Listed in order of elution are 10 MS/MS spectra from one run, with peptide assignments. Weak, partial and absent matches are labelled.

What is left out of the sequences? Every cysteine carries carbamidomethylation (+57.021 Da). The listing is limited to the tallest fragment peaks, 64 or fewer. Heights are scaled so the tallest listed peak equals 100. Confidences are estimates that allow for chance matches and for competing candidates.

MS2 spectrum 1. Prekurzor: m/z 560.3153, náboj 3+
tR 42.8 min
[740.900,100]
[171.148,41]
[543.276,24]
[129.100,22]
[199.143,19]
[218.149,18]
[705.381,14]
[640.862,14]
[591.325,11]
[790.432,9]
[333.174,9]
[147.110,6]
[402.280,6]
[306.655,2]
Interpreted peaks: y3 +KVR 402.280; y10++ 591.325; y11++ +V 640.862; y12++ +E 705.381; y13++ +A 740.900; y14++ +V 790.432; b2 +VV 199.143; a2 171.148
Best candidate: VVAEVVSQGRHDKVR
ID confidence: 90%
Precursor mass error: -2.0 ppm
Backbone bonds with an ion: 6 of 14
Order not shown by the fragments: V6-D12, K13-R15

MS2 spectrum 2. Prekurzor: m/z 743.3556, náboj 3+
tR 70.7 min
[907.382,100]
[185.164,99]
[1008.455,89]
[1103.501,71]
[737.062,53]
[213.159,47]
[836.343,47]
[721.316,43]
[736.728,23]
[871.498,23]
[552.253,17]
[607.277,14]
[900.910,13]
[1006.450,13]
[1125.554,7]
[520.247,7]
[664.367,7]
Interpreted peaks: y5 520.247; y6 +S 607.277; y7 +N 721.316; y8 +D 836.343; y9 +A 907.382; y10 +V 1006.450; y11 +P 1103.501; y11++ 552.253; y17++ 900.910; y19++ +SQ 1008.455; b2 +IV 213.159; b10 1125.554; a2 185.164
Best candidate: IVSQGYGKEYPVADNSSNSGR
ID confidence: 90%
Precursor mass error: -2.5 ppm
Backbone bonds with an ion: 9 of 20
Order not shown by the fragments: I1-V2, S3-Q4, G5-Y10, S17-R21

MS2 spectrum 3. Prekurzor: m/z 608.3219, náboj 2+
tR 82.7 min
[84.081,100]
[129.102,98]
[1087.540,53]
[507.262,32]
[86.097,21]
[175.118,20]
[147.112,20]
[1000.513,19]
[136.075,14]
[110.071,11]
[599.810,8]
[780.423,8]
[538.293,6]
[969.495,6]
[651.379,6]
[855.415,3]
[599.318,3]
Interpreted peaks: y1 +R 175.118; y4 +TYV 538.293; y5 +L 651.379; y6 +E 780.423; y8 +GY 1000.513; y9 +S 1087.540; precursor-H2O++ 599.318; precursor-NH3++ 599.810; imm K-NH3 84.081; imm L/I 86.097; imm Y 136.075
Best candidate: KSGYELTYVR
ID confidence: 99%
Precursor mass error: -0.2 ppm
Backbone bonds with an ion: 6 of 9
Order not shown by the fragments: G3-Y4, T7-V9

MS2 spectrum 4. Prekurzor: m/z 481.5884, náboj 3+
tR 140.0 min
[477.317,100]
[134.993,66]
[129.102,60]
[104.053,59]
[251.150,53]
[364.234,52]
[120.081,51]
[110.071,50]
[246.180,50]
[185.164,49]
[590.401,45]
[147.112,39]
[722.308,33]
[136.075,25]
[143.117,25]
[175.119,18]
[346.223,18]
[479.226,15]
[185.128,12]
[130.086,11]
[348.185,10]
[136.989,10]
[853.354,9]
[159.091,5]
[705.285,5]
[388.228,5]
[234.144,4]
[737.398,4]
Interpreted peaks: y1 +K 147.112; y2 +S 234.144; y3 +N 348.185; y4 +M 479.226; y6 +NE 722.308; y7 +M 853.354; b2 +HL 251.150; b3 +L 364.234; b4 +I 477.317; b5 +I 590.401; y1-H2O 129.102; y1-NH3 130.086; y6-NH3 705.285; b3-H2O 346.223; imm M 104.053; imm H 110.071
Best candidate: HLLIIMNEMNSK
ID confidence: 99%
Precursor mass error: +0.9 ppm
Backbone bonds with an ion: 9 of 11
Order not shown by the fragments: H1-L2, N7-E8

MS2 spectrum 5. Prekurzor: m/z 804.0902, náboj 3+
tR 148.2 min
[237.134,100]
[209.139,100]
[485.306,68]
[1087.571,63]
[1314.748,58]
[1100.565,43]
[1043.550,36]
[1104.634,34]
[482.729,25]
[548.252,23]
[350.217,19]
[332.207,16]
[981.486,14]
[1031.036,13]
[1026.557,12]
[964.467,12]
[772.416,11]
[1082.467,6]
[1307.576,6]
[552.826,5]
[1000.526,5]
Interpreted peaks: y4 485.306; y7 +SAE 772.416; y9 +DL 1000.526; y18++ 981.486; y20++ +LV 1087.571; b2 +HV 237.134; b3 +L 350.217; b3-H2O 332.207; a2 209.139
Best candidate: HVLVGSLFDEQGKDLSAEPLQK
ID confidence: 90%
Precursor mass error: -2.2 ppm
Backbone bonds with an ion: 6 of 21
Order not shown by the fragments: H1-V2, G5-K13, D14-L15, S16-E18, P19-K22

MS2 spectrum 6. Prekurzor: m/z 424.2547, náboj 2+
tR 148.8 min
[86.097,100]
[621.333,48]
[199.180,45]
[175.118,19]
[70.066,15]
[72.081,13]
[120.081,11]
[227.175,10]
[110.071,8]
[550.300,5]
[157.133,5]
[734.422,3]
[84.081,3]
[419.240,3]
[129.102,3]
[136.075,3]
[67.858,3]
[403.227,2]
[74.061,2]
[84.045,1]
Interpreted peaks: y1 +R 175.118; y3 +LD 403.227; y4 +F 550.300; y5 +A 621.333; y6 +I 734.422; b2 +LI 227.175; a2 199.180; imm L/I 86.097; imm F 120.081
Best candidate: LIAFLDR
ID confidence: 98%
Precursor mass error: -1.8 ppm
Backbone bonds with an ion: 5 of 6
Order not shown by the fragments: L5-D6

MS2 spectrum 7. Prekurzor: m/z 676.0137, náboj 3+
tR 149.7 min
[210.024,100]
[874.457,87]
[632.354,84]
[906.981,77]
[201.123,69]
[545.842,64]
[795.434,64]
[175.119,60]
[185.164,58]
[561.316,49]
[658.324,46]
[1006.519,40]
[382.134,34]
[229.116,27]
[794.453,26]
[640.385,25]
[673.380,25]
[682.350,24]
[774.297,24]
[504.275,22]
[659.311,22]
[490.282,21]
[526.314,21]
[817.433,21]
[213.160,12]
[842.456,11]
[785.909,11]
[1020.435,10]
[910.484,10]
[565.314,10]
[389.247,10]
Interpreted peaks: y1 +R 175.119; y4 +LMA 490.282; y5 +A 561.316; y6 +A 632.354; y8 +GQ 817.433; y9 +G 874.457; b6 682.350; b7 +L 795.434
Best candidate: KGFYSVLDNQGGQAALMAR
ID confidence: 90%
Precursor mass error: +4.5 ppm
Backbone bonds with an ion: 8 of 18
Order not shown by the fragments: K1-V6, D8-Q10, G12-Q13, L16-A18

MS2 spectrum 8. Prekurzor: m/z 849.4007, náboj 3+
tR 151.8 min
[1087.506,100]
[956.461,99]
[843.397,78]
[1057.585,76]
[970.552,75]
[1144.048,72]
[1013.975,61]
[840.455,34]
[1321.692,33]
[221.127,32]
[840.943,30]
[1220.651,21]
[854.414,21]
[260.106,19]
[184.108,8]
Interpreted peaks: y16++ 854.414; y18++ +GF 956.461; y19++ +D 1013.975; y20++ +F 1087.506; y21++ +I 1144.048; b2 +QM 260.106; precursor-H2O+++ 843.397
Best candidate: QMIFDGFNTSNEVGRTEAVSTSR
ID confidence: 60%
Next best: something else (prob. 40%)
Probably co-isolated: TFQTYSPQIDSLAVK [z=2] - y9 970.552; y10 1057.585; y11 1220.651; y12 1321.692

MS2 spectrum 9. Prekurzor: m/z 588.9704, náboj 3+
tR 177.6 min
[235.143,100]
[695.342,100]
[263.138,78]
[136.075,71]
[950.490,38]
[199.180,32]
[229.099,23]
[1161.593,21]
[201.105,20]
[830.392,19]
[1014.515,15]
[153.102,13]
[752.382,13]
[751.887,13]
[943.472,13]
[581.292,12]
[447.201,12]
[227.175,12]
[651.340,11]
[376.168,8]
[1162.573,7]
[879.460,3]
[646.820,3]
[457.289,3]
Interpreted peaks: y4 457.289; y7 +EED 830.392; y8 +I 943.472; y9 +A 1014.515; y10 +F 1161.593; y10++ 581.292; y11++ +M 646.820; y12++ +P 695.342; y13++ +I 751.887; b2 +VY 263.138; b13-H2O++ 752.382; a2 235.143; internal PM-CO 201.105; internal PM 229.099; internal PMF 376.168; internal PMFA 447.201; imm Y 136.075
Best candidate: VYIPMFAIEEDRGPK
ID confidence: 99%
Precursor mass error: -1.3 ppm
Backbone bonds with an ion: 8 of 14
Order not shown by the fragments: V1-Y2, E9-D11, R12-K15

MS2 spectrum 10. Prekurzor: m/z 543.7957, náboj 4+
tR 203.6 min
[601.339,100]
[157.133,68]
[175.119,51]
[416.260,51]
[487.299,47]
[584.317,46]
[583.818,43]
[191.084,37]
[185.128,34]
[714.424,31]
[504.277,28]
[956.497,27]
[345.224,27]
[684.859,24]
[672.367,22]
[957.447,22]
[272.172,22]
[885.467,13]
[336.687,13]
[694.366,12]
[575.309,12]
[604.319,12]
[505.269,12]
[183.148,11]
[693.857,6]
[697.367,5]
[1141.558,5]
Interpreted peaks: y1 +R 175.119; y3 +VA 345.224; y4 +A 416.260; y5 +A 487.299; y6 +N 601.339; y7 +L 714.424; b2 +AI 185.128; b11 1141.558; y6-NH3 584.317; a2 157.133
Best candidate: AILVGHNSSFDLGFLNAAVAR
ID confidence: 90%
Precursor mass error: +2.3 ppm
Backbone bonds with an ion: 8 of 20
Order not shown by the fragments: A1-I2, L3-D11, L12-F14, V19-A20

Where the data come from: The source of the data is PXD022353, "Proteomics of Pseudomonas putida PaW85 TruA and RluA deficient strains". The material is from Pseudomonas putida KT2440. Sample conditions: strain: PaW85 (KT2440 isogenic); material: whole cells; genotype: rluA deletion; medium: M9 glucose + casamino acids; time: mid-log phase. The digesting enzyme was trypsin. Spectra from LTQ Orbitrap XL.